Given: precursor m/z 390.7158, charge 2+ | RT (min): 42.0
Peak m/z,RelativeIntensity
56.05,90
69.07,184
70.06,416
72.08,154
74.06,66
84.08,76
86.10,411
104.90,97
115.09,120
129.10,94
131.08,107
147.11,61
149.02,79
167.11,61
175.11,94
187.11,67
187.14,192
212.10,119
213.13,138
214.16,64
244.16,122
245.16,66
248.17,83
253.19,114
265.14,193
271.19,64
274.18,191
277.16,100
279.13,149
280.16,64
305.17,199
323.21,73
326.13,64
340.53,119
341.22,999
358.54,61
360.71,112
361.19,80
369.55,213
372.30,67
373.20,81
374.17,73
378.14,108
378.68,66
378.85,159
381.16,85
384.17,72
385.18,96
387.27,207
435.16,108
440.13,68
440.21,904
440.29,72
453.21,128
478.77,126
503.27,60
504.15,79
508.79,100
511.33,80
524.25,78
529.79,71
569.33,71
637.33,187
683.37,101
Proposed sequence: PNLDPPK
Confidence: 0.80
Annotation:
* 244.16 = y2
* 341.22 = y3
* 569.33 = y5
* 683.37 = y6
* 212.10 = b2
* 440.21 = b4
* 129.10 = y1-H2O
* 323.21 = y3-H2O
* 70.06 = imm. P
* 84.08 = imm. K-NH3
* 86.10 = imm. L/I

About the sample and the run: The sample under study is from Morus alba. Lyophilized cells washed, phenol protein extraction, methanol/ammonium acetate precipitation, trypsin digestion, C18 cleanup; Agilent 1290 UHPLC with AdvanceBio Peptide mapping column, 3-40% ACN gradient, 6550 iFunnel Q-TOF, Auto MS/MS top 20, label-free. Sample details: material: suspension culture cells; extract: total protein, phenol extraction, tryptic digest. Proteins were subjected to digestion with trypsin. Fragmentation by CID; spectra measured on 6550 iFunnel Q-TOF LC/MS.